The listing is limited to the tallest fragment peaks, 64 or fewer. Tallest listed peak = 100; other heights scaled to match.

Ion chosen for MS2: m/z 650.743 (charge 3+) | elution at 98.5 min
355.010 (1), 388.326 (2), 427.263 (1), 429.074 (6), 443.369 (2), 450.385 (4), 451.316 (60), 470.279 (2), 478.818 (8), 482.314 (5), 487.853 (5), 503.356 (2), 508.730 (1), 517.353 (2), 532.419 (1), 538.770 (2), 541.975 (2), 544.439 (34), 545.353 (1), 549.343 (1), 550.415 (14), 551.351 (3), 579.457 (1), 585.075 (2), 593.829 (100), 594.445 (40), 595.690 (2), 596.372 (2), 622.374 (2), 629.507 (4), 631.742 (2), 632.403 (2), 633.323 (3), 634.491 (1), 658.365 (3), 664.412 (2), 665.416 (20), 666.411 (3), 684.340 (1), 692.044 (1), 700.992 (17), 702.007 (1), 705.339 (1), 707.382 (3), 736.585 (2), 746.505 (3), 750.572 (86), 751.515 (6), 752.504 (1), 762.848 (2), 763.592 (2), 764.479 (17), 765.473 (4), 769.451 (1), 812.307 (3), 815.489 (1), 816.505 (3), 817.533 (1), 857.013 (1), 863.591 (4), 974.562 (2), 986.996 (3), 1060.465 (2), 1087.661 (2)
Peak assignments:
451.316  y1
665.416  y3
764.479  y4
517.353  b2
816.505  b5
974.562  b7
1087.661  b8
666.411  y3 M+1
765.473  y4 M+1
Putative peptide: (tmtpro)-LVEGLSALVVDVK(tmtpro)
Conf.: confident
Theoretical neutral mass: 1949.2058 Da
Explained intensity: 22%
Bond coverage: 7 of 12
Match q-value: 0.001
Source protein: Thymidine phosphorylase (TYMP, P19971)
Protein positions: 223-235
Neutral mass: 1949.207 Da

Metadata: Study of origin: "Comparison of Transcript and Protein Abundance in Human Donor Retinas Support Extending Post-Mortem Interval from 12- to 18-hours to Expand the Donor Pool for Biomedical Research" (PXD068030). The biological source of the sample is Homo sapiens. Enzyme: trypsin. Measured on Orbitrap Eclipse (CID).